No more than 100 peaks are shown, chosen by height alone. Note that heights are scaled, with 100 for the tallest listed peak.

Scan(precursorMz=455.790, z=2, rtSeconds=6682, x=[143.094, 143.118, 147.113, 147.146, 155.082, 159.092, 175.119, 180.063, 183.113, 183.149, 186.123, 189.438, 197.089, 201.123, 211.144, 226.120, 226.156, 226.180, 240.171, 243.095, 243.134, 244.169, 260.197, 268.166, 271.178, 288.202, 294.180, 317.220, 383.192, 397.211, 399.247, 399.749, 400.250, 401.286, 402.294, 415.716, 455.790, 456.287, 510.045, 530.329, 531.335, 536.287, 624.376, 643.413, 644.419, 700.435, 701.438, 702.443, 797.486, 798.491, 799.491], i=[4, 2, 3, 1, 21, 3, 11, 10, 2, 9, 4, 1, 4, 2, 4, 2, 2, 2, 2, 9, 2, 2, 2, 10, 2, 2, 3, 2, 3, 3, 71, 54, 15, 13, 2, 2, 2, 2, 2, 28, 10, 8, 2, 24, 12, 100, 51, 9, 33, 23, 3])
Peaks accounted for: y1 175.119, y2 288.202, y3 401.286, y4 530.329, y5 643.413, y6 700.435, y7 797.486, y7++ 399.247, b2 211.144, b3 268.166, y2-NH3 271.178, a2 183.149, a3 240.171, precursor++ 455.790, int(PG) 155.082, int(LE) 243.134, int(PGLE) 397.211, y7++ M+1 399.749, y7++ M+2 400.250, y3 M+1 402.294, precursor++ M+1 456.287, y4 M+1 531.335, y5 M+1 644.419, y6 M+1 701.438, y6 M+2 702.443, y7 M+1 798.491, y7 M+2 799.491
Matches:
1. LPGLEILR, 99%
Formula: C42H75N11O11 | Bonds covered: 7 of 7 | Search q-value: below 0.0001

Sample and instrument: Sample conditions: organism: Bdellovibrio bacteriovorus; material: cells; extract: whole cell extract; method: Q Exactive, HCD, 120 min gradient. Proteins were cut into peptides with trypsin. Frag. method: HCD.